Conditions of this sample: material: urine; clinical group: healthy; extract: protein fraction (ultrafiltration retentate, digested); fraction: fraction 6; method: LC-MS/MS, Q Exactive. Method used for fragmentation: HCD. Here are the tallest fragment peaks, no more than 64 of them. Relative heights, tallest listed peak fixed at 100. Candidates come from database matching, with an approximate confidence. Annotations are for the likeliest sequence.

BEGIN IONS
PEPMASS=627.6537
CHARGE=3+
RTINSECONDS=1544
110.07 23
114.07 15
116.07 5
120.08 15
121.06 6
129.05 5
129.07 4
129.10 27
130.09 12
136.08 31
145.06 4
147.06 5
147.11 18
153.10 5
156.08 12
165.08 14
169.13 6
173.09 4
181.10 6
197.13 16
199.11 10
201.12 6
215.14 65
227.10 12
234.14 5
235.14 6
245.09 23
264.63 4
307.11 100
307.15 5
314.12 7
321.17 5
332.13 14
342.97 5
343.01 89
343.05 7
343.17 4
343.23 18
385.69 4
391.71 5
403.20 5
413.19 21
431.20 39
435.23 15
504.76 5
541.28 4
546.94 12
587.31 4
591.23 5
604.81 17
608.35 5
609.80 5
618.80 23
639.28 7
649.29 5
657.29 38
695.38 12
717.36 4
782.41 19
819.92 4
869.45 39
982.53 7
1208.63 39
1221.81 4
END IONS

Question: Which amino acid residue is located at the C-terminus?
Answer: K (lysine).

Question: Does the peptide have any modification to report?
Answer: Yes. Modification entry: oxidation on M4.

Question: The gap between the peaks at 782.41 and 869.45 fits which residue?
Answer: The two peaks differ by 87.04; this matches serine (S), residue mass 87.03.

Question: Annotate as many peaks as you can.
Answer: {"110.07": "imm. H", "129.10": "y1-H2O", "130.09": "y1-NH3", "147.11": "y1", "215.14": "a2", "314.12": "internal PM[+15.9949]S-H2O", "332.13": "internal PM[+15.9949]S", "343.23": "y3", "391.71": "y7²⁺", "431.20": "internal PM[+15.9949]SV", "435.23": "y8²⁺", "546.94": "y15³⁺", "604.81": "y11²⁺", "608.35": "y5", "657.29": "internal PM[+15.9949]SVPE", "695.38": "y6", "782.41": "y7", "819.92": "y15²⁺", "869.45": "y8", "982.53": "y9", "1208.63": "y11"}

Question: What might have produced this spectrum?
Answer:
1. EIPM[+15.9949]SVPEISSSQHPVK (prob. 99%)